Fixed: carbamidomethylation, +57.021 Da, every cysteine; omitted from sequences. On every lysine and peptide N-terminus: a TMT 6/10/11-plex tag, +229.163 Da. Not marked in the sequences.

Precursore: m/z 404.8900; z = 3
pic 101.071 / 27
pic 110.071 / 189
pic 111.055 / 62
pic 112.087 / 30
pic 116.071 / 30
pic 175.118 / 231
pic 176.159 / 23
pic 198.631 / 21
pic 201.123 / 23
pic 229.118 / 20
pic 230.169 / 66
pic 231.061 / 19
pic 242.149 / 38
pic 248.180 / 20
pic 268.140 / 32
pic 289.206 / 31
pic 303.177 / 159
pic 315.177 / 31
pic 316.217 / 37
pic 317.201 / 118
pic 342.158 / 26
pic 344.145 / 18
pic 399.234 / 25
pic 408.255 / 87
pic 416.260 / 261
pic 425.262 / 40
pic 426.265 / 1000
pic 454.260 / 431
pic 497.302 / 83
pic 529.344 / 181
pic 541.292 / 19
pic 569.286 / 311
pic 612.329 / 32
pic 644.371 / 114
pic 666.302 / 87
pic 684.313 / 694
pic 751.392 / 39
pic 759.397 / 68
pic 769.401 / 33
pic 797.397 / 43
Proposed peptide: SHDDLLQR (99%)
PTMs: only the fixed ones; Formula: C48[13C]4H86N15[15N]O17; Precursor mass error: +1.7 ppm; Bonds covered: 7 of 7; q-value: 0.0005; Protein: E3 ubiquitin-protein ligase LRSAM1 (NEMVEDRAFT_v1g241634, A7RYU6); Residues: 266-273; Order not shown by the fragments: none
Ions assigned: 175.118 y(1); 303.177 y(2); 416.260 y(3); 529.344 y(4); 644.371 y(5); 759.397 y(6); 317.201 b(1); 454.260 b(2); 569.286 b(3); 684.313 b(4); 797.397 b(5); 399.234 y(3)-17; 666.302 b(4)-18; 289.206 a(1); 426.265 a(2); 541.292 a(3); 769.401 a(5); 201.123 internal DL-28; 229.118 internal DL; 231.061 internal DD; 242.149 internal LQ; 344.145 internal DDL; 101.071 imm(Q); 110.071 imm(H); 112.087 imm(R-17); 230.169 cleaved tag

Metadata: Species: Nematostella vectensis. The sample: material: decellularized mesoglea (extracellular matrix). The proteins underwent trypsin digestion. MS used: Q Exactive.